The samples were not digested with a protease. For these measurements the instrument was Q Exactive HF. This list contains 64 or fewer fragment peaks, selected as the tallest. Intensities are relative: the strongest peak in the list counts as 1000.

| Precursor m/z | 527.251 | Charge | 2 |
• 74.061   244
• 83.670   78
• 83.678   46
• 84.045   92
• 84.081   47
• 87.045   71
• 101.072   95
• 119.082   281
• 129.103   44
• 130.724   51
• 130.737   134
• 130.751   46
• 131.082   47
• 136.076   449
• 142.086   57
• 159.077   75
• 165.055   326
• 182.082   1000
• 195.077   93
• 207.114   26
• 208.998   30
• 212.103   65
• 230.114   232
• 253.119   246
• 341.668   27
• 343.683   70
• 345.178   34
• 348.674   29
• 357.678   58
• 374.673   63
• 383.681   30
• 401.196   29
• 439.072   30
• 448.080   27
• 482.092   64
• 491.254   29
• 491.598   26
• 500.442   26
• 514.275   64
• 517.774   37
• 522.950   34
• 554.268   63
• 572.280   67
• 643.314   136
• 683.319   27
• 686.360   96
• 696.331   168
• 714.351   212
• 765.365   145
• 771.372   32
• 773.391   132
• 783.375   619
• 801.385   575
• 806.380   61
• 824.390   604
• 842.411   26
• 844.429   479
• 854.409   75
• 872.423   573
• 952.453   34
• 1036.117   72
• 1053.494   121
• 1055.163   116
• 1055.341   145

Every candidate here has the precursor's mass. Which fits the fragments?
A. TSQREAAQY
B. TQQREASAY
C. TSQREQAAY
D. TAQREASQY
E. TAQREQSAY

B
Series b and y, matched ions: 3 for A, 13 for B, 6 for C, 3 for D and 8 for E.

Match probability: 0.99
Peak identities: 74.061 a1; 84.045 imm. E-H2O; 101.072 imm. Q; 131.082 AS-CO internal; 136.076 imm. Y; 159.077 AS internal; 182.082 y1; 212.103 b2-H2O; 230.114 b2; 253.119 y2; 357.678 b6++; 401.196 b7++; 514.275 b4; 643.314 b5; 686.360 a6; 696.331 y6; 714.351 b6; 773.391 a7; 783.375 b7-H2O; 801.385 b7; 806.380 y7-H2O; 824.390 y7; 844.429 a8; 854.409 b8-H2O; 872.423 b8; 952.453 y8; 1053.494 precursor